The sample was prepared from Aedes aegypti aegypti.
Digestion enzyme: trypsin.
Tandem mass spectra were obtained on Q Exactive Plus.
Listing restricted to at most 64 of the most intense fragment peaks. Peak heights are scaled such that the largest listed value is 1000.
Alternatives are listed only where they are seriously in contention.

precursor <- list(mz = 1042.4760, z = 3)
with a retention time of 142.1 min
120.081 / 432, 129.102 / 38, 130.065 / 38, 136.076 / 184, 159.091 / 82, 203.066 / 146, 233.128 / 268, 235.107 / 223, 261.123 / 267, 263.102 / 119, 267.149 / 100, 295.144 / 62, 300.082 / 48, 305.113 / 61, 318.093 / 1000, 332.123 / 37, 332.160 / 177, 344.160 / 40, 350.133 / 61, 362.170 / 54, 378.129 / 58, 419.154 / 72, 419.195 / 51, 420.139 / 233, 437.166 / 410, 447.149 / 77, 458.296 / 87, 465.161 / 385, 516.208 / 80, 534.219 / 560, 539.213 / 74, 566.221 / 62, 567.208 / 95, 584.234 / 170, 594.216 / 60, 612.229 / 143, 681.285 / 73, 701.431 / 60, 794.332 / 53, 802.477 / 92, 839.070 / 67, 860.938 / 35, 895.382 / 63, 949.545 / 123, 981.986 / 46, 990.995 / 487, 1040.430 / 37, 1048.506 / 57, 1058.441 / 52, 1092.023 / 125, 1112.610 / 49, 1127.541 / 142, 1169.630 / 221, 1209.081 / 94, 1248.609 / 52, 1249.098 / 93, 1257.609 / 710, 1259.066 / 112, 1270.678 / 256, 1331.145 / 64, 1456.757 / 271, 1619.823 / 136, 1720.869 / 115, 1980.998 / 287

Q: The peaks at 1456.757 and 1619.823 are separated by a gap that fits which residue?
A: Peak-to-peak difference 163.066; matches tyrosine (Y), residue mass 163.063.

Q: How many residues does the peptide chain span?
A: It contains 26 residues.

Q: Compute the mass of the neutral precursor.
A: It is 3124.406 Da, since (m/z − 1.00728) × 3 gives that value.

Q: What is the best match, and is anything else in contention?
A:
#1 SDDFFPYASDPYTYWTGYFTSRPTLK - 99%

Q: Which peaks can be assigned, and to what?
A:
120.081,imm F
129.102,y1-18
136.076,imm Y
159.091,imm W
203.066,b2
233.128,int(PY-28)
235.107,int(YA)
261.123,int(PY)
263.102,int(DF)
267.149,int(FF-28)
295.144,int(FF)
300.082,b3-18
318.093,b3
332.160,int(PYA)
344.160,int(PYT-18)
362.170,int(PYT)
378.129,int(DDF)
419.195,int(PYAS)
437.166,a4
447.149,b4-18
458.296,y4
465.161,b4
534.219,int(PYASD)
584.234,a5
594.216,b5-18
612.229,b5
701.431,y6
802.477,y7
860.938,y14^2
949.545,y8
981.986,y16-18^2
990.995,y16^2
1048.506,y17^2
1092.023,y18^2
1112.610,y9
1127.541,y19^2
1169.630,y10
1209.081,y20^2
1249.098,y21-17^2
1257.609,y21^2
1270.678,y11
1331.145,y22^2
1456.757,y12
1619.823,y13
1720.869,y14
1980.998,y16

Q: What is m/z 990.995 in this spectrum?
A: m/z 990.995 = y16^2; the last 16 residues (PYTYWTGYFTSRPTLK), charge 2+.

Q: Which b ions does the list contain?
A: b2, b3, b4 and b5.

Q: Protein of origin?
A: Alpha-mannosidase (5567009, A0A1S4FBS2), residues 356 to 381; it is shared, with other genes numbering 1.

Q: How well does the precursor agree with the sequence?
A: Calculated m/z: 1042.4783; error: -2.2 ppm.